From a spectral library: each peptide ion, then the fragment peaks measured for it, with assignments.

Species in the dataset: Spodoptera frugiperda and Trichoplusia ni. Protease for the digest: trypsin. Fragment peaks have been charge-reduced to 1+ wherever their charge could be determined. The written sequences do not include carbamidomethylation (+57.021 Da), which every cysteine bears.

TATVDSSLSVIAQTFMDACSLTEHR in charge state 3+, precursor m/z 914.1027
[
- 110.071 Th, 3 "immonium H"
- 120.081 Th, 13 "immonium F"
- 129.102 Th, 6
- 130.086 Th, 1
- 136.076 Th, 9
- 145.097 Th, 13 "a2"
- 147.113 Th, 4
- 169.097 Th, 3
- 173.092 Th, 12 "b2"
- 173.128 Th, 11
- 175.119 Th, 15 "y1"
- 183.055 Th, 2
- 183.150 Th, 4
- 185.128 Th, 3
- 187.108 Th, 3
- 200.103 Th, 4
- 201.123 Th, 8
- 208.107 Th, 2
- 211.144 Th, 2
- 229.118 Th, 3
- 249.160 Th, 11
- 256.129 Th, 10 "b3-H2O"
- 262.152 Th, 5
- 266.150 Th, 3
- 274.140 Th, 7 "b3"
- 277.155 Th, 5
- 284.125 Th, 3
- 286.150 Th, 3
- 298.140 Th, 4 "TVD-H2O internal"
- 312.180 Th, 6 "y2"
- 316.150 Th, 4 "TVD internal"
- 341.219 Th, 3
- 355.198 Th, 3 "b4-H2O"
- 369.214 Th, 3
- 405.214 Th, 3
- 422.166 Th, 4
- 451.229 Th, 6
- 542.269 Th, 5 "y4"
- 553.261 Th, 2
- 564.313 Th, 1
- 646.354 Th, 3
- 729.336 Th, 13
- 742.381 Th, 4 "y6"
- 745.412 Th, 6
- 767.904 Th, 3
- 844.489 Th, 3
- 849.882 Th, 3
- 850.396 Th, 3
- 902.420 Th, 5 "y7"
- 973.447 Th, 9 "y8"
- 1030.566 Th, 4
- 1088.472 Th, 4 "y9"
- 1159.599 Th, 3
- 1219.521 Th, 10 "y10"
- 1327.694 Th, 11
- 1366.585 Th, 5 "y11"
- 1367.615 Th, 3
- 1406.735 Th, 2
- 1424.751 Th, 100
- 1467.640 Th, 10 "y12"
- 1595.703 Th, 3 "y13"
- 1666.717 Th, 8 "y14"
- 1668.756 Th, 2
- 1886.859 Th, 5
]
ID confidence: confident

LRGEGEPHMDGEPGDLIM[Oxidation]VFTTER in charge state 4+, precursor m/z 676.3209
[
- 110.072 Th, 7 "immonium H"
- 120.081 Th, 32 "immonium F"
- 136.076 Th, 6
- 147.113 Th, 5
- 175.119 Th, 27 "y1"
- 180.102 Th, 6
- 186.087 Th, 8
- 191.118 Th, 11
- 201.123 Th, 12
- 219.114 Th, 33
- 219.147 Th, 6
- 233.165 Th, 9
- 245.076 Th, 5
- 270.108 Th, 33 "PGD internal"
- 273.159 Th, 6
- 285.133 Th, 22
- 315.202 Th, 7
- 318.182 Th, 6
- 319.140 Th, 6
- 398.219 Th, 13
- 404.230 Th, 14
- 405.213 Th, 5 "y3"
- 421.220 Th, 11
- 485.216 Th, 11
- 506.258 Th, 17 "y4"
- 536.245 Th, 13
- 600.243 Th, 18
- 633.320 Th, 5
- 635.315 Th, 16 "y5-H2O"
- 642.320 Th, 30 "b6"
- 653.325 Th, 39 "y5"
- 667.248 Th, 5 "PHMDGE internal"
- 683.353 Th, 9
- 699.311 Th, 12
- 704.357 Th, 7
- 739.373 Th, 6 "b7"
- 752.394 Th, 34 "y6"
- 764.355 Th, 10
- 765.379 Th, 6
- 766.387 Th, 21
- 775.394 Th, 11
- 784.398 Th, 18
- 797.327 Th, 6
- 828.356 Th, 7
- 835.431 Th, 34 "y7-CH4SO"
- 848.437 Th, 6 "a8"
- 876.433 Th, 20 "b8"
- 879.368 Th, 11
- 890.419 Th, 15
- 899.428 Th, 18 "y7"
- 936.342 Th, 7
- 943.379 Th, 12
- 1007.464 Th, 7 "b9"
- 1037.490 Th, 23
- 1064.463 Th, 11
- 1122.501 Th, 16 "b10"
- 1136.557 Th, 7
- 1179.521 Th, 9 "b11"
- 1280.565 Th, 12 "a12"
- 1308.561 Th, 72 "b12"
- 1559.650 Th, 8 "b15-H2O"
- 1577.662 Th, 100 "b15"
- 1662.751 Th, 7 "a16"
- 1690.745 Th, 32 "b16"
]
ID confidence: confident

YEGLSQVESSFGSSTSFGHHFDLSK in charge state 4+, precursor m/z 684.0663
[
- 110.072 Th, 12 "immonium H"
- 120.081 Th, 84 "immonium F"
- 129.102 Th, 20 "y1-H2O"
- 130.086 Th, 13 "y1-NH3"
- 136.076 Th, 43 "immonium Y"
- 147.113 Th, 22 "y1"
- 169.134 Th, 10
- 171.113 Th, 8 "GL internal"
- 175.119 Th, 19
- 181.061 Th, 6
- 183.149 Th, 6
- 187.071 Th, 13 "EG internal"
- 197.128 Th, 7
- 199.071 Th, 6
- 199.108 Th, 19
- 199.181 Th, 31
- 201.123 Th, 16 "LS internal"
- 205.097 Th, 6 "FG internal"
- 207.113 Th, 16
- 213.160 Th, 6
- 216.098 Th, 15 "SQ internal"
- 227.103 Th, 21
- 227.176 Th, 10
- 229.118 Th, 12 "VE internal"
- 233.132 Th, 22
- 234.146 Th, 19 "y2"
- 261.127 Th, 20
- 265.118 Th, 24 "a2"
- 286.141 Th, 8
- 293.113 Th, 16 "b2"
- 296.197 Th, 6
- 300.156 Th, 9 "EGL internal"
- 307.144 Th, 10
- 347.228 Th, 16 "y3"
- 350.134 Th, 18 "b3"
- 360.195 Th, 28
- 387.132 Th, 10
- 425.203 Th, 8
- 435.223 Th, 7 "a4"
- 462.256 Th, 7 "y4"
- 463.213 Th, 6 "b4"
- 609.310 Th, 16
- 678.310 Th, 14 "b6"
- 744.849 Th, 7 "y14-H2O++"
- 746.386 Th, 15 "y6"
- 777.379 Th, 11 "b7"
- 871.393 Th, 8
- 916.397 Th, 36
- 940.462 Th, 15 "y8"
- 965.424 Th, 7
- 1045.443 Th, 20
- 1087.530 Th, 8 "y9"
- 1087.540 Th, 6
- 1124.480 Th, 7
- 1142.493 Th, 100
- 1174.568 Th, 17 "y10"
- 1177.532 Th, 19
- 1275.608 Th, 15 "y11"
- 1362.644 Th, 10 "y12"
- 1449.670 Th, 13 "y13"
- 1506.694 Th, 43 "y14"
- 1510.724 Th, 12
- 1653.759 Th, 17 "y15"
- 1827.829 Th, 7 "y17"
]
ID confidence: confident